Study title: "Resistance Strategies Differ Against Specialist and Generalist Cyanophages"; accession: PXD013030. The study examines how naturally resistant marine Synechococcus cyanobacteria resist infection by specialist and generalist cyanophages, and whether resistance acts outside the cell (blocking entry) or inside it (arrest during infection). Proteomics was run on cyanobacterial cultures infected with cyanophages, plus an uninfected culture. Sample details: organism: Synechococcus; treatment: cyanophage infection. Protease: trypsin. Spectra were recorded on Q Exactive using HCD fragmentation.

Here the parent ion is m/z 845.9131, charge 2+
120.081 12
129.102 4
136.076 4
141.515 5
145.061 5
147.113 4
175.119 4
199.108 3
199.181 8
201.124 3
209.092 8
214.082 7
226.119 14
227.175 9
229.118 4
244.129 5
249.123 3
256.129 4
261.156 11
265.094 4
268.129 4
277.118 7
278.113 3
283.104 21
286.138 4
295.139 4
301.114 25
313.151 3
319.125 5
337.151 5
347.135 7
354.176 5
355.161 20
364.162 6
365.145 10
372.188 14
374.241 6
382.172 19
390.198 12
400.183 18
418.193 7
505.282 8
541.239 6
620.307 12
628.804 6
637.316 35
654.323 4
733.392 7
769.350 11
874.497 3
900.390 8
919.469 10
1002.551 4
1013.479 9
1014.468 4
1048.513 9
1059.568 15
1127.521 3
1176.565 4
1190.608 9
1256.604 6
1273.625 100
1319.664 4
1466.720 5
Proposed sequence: GSSSVPQEWLDMINK, 0.99
Molecular formula: C73H115N19O25S
Mass error: +5.0 ppm
Cleavages seen: 12 of 14
Observed mass: 1689.812 Da
Peptide ends: one end was not made by the enzyme
Fragment annotation: [(1273.625, "y10+"), (637.316, "y10++"), (301.114, "b4-H2O+"), (355.161, "internal PQE"), (400.183, "b5-H2O+"), (226.119, "internal PQ"), (390.198, "a5+"), (620.307, "y5+"), (261.156, "y2+"), (769.350, "internal PQEWLD"), (919.469, "y7+"), (1048.513, "y8+"), (505.282, "y4+"), (733.392, "y6+"), (214.082, "b3-H2O+"), (418.193, "b5+"), (374.241, "y3+"), (541.239, "internal PQEW"), (1256.604, "y10-NH3+"), (628.804, "y10-NH3++"), (319.125, "b4+"), (337.151, "internal PQE-H2O"), (145.061, "b2+"), (244.129, "y2-NH3+"), (129.102, "y1-H2O+"), (147.113, "y1+"), (1176.565, "y9+"), (654.323, "internal PQEWL"), (229.118, "internal LD"), (201.124, "internal LD-CO")]